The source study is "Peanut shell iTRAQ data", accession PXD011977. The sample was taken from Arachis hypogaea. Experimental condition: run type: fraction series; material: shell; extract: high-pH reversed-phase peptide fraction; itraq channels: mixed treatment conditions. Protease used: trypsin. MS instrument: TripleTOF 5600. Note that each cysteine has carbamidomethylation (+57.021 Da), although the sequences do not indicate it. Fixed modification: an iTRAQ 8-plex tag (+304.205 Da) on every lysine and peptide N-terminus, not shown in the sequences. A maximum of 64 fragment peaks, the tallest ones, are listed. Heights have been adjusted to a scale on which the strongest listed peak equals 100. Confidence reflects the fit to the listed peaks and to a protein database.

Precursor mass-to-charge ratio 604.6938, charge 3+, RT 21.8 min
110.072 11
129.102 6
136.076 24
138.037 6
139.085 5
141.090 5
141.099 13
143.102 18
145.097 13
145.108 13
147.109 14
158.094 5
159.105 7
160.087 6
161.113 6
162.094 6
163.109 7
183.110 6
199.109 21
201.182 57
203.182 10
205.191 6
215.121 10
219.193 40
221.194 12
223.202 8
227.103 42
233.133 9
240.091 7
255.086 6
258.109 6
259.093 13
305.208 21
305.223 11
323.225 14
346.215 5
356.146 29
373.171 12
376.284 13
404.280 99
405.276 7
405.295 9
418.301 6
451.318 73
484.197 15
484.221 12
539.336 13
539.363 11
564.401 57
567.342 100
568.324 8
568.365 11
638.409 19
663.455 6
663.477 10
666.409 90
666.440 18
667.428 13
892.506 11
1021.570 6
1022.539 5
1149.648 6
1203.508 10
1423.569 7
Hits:
  VYVPEEQVLK: 99%
PTMs: only the fixed ones
Chemical formula: C70[13C]14H138N18[15N]2O23
Mass error: -3.2 ppm
Explained intensity: 53%
Bonds covered: 7 of 9
Residues the ladder does not order: P4-E5, E6-Q7
Matched peaks:
110.072 11 ?
129.102 6 ?
136.076 24 imm(Y)
138.037 6 ?
139.085 5 ?
141.090 5 ?
141.099 13 ?
143.102 18 ?
145.097 13 ?
145.108 13 ?
147.109 14 ?
158.094 5 ?
159.105 7 ?
160.087 6 ?
161.113 6 ?
162.094 6 ?
163.109 7 ?
183.110 6 ?
199.109 21 int(PE-CO)
201.182 57 ?
203.182 10 ?
205.191 6 ?
215.121 10 ?
219.193 40 ?
221.194 12 ?
223.202 8 ?
227.103 42 int(PE)
233.133 9 ?
240.091 7 ?
255.086 6 ?
258.109 6 int(EQ)
259.093 13 int(EE)
305.208 21 ?
305.223 11 ?
323.225 14 ?
346.215 5 ?
356.146 29 int(PEE)
373.171 12 ?
376.284 13 a1
404.280 99 b1
405.276 7 ?
405.295 9 ?
418.301 6 ?
451.318 73 y1
484.197 15 ?
484.221 12 ?
539.336 13 ?
539.363 11 ?
564.401 57 y2
567.342 100 b2
568.324 8 ?
568.365 11 ?
638.409 19 a3
663.455 6 ?
663.477 10 y3
666.409 90 b3
666.440 18 ?
667.428 13 ?
892.506 11 b5
1021.570 6 ?
1022.539 5 ?
1149.648 6 ?
1203.508 10 ?
1423.569 7 ?